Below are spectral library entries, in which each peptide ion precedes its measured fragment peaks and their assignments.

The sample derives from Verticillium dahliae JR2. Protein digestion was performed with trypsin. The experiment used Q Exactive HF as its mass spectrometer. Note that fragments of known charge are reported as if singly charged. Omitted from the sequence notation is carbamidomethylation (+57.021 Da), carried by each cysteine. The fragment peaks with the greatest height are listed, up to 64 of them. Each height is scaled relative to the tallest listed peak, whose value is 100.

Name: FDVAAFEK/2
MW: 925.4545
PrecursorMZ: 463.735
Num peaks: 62
70.066 6
72.081 24 immonium V
84.045 2 immonium E-H2O
84.081 4 immonium K-NH3
86.097 7
91.058 3
101.071 3
120.081 100 immonium F
129.066 2
129.102 7 y1-H2O
130.087 4 y1-NH3
136.076 2
143.118 2 VA-CO internal
147.113 8 y1
157.097 2
167.055 3
171.114 3 VA internal
175.119 5
187.108 2 DV-CO internal
191.118 6 AF-CO internal
197.128 2
201.087 8
215.103 2 DV internal
215.139 5
217.097 18
217.134 2
219.112 4 AF internal
223.063 2
229.082 4
235.108 25 a2
240.134 2
242.150 6 VAA internal
245.127 3
258.145 8 y2-H2O
262.152 4
263.103 28 b2
276.155 10 y2
277.119 4 FE internal
286.139 5 DVA internal
290.149 5 AAF internal
316.167 2
340.151 3
357.177 5 DVAA internal
359.029 7
360.027 23
361.224 2
362.171 3 b3
409.220 6
419.194 2 AAFE internal
423.224 14 y3
430.087 9
494.261 14 y4
565.298 21 y5
569.251 10
587.354 2
612.385 2
664.366 21 y6
680.281 4
683.421 3
684.404 10
779.394 10 y7
780.382 3
Estimated confidence: confident

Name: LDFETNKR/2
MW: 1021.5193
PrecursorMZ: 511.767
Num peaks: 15
82.508 10
86.097 55 immonium L/I
120.081 46 immonium F
175.119 12 y1
183.113 17
190.807 9
201.123 20 a2
229.120 14 b2
305.176 23
388.706 9 y6-H2O 2+
455.224 32 y7 2+
518.302 36 y4
647.345 19 y5
794.416 100 y6
909.454 39
Estimated confidence: confident

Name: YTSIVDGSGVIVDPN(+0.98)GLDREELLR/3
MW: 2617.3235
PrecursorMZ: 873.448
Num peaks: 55
185.165 1
192.102 7
201.124 4 SI internal
230.081 1
237.124 9 a2
247.108 6 b2-H2O
265.118 7 b2
282.182 1 SIV-H2O internal
284.161 3 TSI-H2O internal
300.192 1 SIV internal
301.151 1 GSGV internal
302.170 2 TSI internal
316.129 10
334.140 24 b3-H2O
352.150 4 b3
388.182 1
401.232 1
401.288 2 y3
408.238 1 y6 2+
415.204 1
416.180 1
419.229 4
433.208 1
437.239 4 a4
447.224 8 b4-H2O
465.235 2 b4
515.248 2
529.266 1
530.333 1 y4
564.304 1 b5
628.331 2
714.365 2 y12 2+
743.359 1
815.473 4 y6
842.427 2
1068.550 1 y20-H2O 2+
1079.043 2
1082.584 2
1100.606 28 y9
1134.093 2 y21 2+
1177.618 3 y22 2+
1294.666 7 y11-H2O
1312.686 100 y11
1428.710 2
1526.778 3 y13
1639.865 10 y14
1738.930 3 y15
1795.959 12 y16
1882.988 7 y17
1940.006 32 y18
2037.013 3 y19-H2O
2055.036 35 y19
2154.102 30 y20
2268.184 1
2355.211 6
Estimated confidence: confident